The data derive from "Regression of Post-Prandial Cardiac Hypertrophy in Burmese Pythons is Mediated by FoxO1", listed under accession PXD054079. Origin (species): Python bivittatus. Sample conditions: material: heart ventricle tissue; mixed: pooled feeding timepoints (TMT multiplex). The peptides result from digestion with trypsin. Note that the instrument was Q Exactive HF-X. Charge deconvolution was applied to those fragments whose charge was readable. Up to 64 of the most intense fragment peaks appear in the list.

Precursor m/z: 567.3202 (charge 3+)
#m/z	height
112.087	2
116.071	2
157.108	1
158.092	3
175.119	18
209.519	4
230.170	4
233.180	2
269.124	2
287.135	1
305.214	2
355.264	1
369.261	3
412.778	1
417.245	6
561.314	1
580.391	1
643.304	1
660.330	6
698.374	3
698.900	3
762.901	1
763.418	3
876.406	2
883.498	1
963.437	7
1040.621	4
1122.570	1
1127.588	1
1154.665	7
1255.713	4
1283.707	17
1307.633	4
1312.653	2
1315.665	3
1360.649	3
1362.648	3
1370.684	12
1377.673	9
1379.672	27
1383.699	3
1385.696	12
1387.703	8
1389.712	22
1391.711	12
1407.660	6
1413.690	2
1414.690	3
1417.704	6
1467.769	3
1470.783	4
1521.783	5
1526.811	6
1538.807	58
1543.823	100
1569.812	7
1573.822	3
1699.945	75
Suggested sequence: (+304.21)-K(+304.21)SSENELER (very strong)
Mods: a TMTpro tag on the N-terminus and a TMTpro tag on K1
Calculated mass: 1698.9398 Da
Error: -0.6 ppm
Matched intensity: 32%
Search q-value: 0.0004
Source protein: Plectin isoform X1 (LOC103048428, A0A9F3QTW4)
Observed mass: 1698.939 Da
Order not shown by the fragments: S3-E4
Matched peaks:
175.119 → y1
417.245 → y3
660.330 → y5
876.406 → y7
963.437 → y8
369.261 → b1^2
412.778 → b2^2
1040.621 → b4
1154.665 → b5
1283.707 → b6
698.900 → b7^2
763.418 → b8^2
157.108 → y1-H2O
158.092 → y1-NH3
287.135 → y2-NH3
643.304 → y5-NH3
1255.713 → a6
561.314 → p-H2O^3
1699.945 → p
112.087 → R-NH3 immonium
305.214 → tag ion